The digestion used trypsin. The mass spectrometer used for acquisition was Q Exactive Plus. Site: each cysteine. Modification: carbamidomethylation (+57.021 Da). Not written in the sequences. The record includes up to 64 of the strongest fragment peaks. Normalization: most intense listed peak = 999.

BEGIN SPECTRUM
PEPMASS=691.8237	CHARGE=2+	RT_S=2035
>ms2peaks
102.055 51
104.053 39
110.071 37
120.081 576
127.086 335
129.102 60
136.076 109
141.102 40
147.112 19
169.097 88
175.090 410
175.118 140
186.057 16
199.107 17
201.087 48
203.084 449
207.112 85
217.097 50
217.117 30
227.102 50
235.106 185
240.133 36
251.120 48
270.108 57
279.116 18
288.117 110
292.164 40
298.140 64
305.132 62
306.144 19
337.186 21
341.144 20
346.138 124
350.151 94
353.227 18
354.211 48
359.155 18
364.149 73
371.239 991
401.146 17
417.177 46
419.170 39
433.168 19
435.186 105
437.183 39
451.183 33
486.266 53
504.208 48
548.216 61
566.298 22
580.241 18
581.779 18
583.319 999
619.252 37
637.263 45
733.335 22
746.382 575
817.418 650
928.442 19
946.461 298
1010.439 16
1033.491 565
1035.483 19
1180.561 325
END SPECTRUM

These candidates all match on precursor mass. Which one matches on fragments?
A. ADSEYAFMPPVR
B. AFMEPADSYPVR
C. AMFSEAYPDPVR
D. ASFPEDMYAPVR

Answer: C, AMFSEAYPDPVR. Matched b and y ions by option: 2 for A, 4 for B, 13 for C and 3 for D.

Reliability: 99%
Explained peaks: 102.055 imm. E | 104.053 imm. M | 120.081 imm. F | 136.076 imm. Y | 175.090 a2 | 175.118 y1 | 201.087 int EA | 203.084 b2 | 207.112 int FS-CO | 217.097 int FS-H2O | 235.106 int FS | 251.120 int MF-CO | 270.108 int SEA-H2O | 279.116 int MF | 288.117 int SEA | 346.138 int FSE-H2O | 350.151 b3 | 353.227 y3-H2O | 354.211 y3-NH3 | 364.149 int FSE | 371.239 y3 | 419.170 b4-H2O | 435.186 int FSEA | 437.183 b4 | 451.183 int SEAY | 486.266 y4 | 548.216 b5-H2O | 581.779 y10-H2O 2+ | 583.319 y5 | 619.252 b6-H2O | 637.263 b6 | 746.382 y6 | 817.418 y7 | 928.442 y8-H2O | 946.461 y8 | 1033.491 y9 | 1180.561 y10